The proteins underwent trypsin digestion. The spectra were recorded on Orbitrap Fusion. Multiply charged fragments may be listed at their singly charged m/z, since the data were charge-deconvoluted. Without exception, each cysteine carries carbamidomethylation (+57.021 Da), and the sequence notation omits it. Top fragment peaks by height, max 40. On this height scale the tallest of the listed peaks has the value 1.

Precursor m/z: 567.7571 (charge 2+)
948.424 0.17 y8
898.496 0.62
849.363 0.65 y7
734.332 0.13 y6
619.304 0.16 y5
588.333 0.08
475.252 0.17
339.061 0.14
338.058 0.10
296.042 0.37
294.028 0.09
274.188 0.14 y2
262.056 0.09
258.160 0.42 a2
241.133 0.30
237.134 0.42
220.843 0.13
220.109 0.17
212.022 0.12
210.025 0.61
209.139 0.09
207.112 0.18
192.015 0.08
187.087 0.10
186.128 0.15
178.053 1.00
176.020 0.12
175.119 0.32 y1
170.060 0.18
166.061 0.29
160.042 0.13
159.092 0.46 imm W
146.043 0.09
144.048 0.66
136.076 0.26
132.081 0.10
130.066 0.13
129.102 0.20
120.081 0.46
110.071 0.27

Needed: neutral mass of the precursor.
First m/z − 1.00728, then × 2: 1133.500 Da.

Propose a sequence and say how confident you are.
  WVDDTDEVR | 99%

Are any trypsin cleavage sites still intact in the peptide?
None were missed.

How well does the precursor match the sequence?
The expected m/z is 567.7567, making the error +0.6 ppm.

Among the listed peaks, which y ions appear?
y1, y2, y5, y6, y7 and y8.

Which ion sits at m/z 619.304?
The ion at m/z 619.304 is y5, corresponding to the last 5 residues (TDEVR), charge 1+.